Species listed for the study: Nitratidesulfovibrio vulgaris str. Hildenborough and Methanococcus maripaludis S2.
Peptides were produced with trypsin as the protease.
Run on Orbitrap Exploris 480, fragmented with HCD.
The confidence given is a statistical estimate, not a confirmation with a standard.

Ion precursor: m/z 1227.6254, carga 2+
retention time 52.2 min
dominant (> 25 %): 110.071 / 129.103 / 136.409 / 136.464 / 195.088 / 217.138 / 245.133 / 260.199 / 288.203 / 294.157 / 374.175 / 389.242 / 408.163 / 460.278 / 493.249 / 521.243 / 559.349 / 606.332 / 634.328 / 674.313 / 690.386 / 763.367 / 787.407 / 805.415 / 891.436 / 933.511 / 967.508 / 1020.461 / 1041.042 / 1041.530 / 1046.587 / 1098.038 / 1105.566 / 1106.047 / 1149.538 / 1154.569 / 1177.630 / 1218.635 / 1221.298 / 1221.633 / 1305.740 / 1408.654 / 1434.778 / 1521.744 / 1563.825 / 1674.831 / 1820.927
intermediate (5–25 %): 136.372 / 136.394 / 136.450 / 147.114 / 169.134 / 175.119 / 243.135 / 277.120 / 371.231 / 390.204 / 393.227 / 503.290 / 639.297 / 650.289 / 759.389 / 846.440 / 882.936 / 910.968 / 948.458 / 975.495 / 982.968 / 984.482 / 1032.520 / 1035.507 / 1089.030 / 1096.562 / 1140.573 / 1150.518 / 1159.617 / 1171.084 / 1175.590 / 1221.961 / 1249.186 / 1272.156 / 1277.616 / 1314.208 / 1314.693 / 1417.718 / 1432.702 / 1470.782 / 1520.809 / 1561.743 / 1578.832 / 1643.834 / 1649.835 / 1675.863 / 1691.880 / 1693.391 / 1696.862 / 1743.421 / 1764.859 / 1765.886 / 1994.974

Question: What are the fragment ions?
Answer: 147.114 = y1; 260.199 = y2; 389.242 = y3; 460.278 = y4; 559.349 = y5; 690.386 = y6; 805.415 = y7; 933.511 = y8; 1046.587 = y9; 1177.630 = y10; 1305.740 = y11; 1434.778 = y12; 1563.825 = y13; 1691.880 = y14; 846.440 = y14^2+; 1820.927 = y15; 910.968 = y15^2+; 967.508 = y16^2+; 1041.042 = y17^2+; 1105.566 = y18^2+; 1171.084 = y19^2+; 245.133 = b2; 374.175 = b3; 521.243 = b4; 634.328 = b5; 763.367 = b6; 891.436 = b7; 1020.461 = b8; 1277.616 = b10; 1408.654 = b11; 1521.744 = b12; 1649.835 = b13; 1764.859 = b14; 882.936 = b14^2+; 948.458 = b15^2+; 1994.974 = b16; 1098.038 = b18^2+; 1154.569 = b19^2+; 129.103 = y1-H2O; 371.231 = y3-H2O; 787.407 = y7-H2O; 1159.617 = y10-H2O; 1674.831 = y14-NH3; 1032.520 = y17-NH3^2+; 1096.562 = y18-H2O^2+; 1089.030 = b18-H2O^2+; 217.138 = a2; 493.249 = a4; 606.332 = a5; 1218.635 = precursor-H2O^2+; 243.135 = int IE; 277.120 = int EF; 390.204 = int EFI; 408.163 = int MEF

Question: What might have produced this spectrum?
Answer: LMEFIEQEEKMLKDMVAEIK (confidence 99%)

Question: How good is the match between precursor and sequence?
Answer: We calculate m/z 1227.6201, so the error is +4.3 ppm.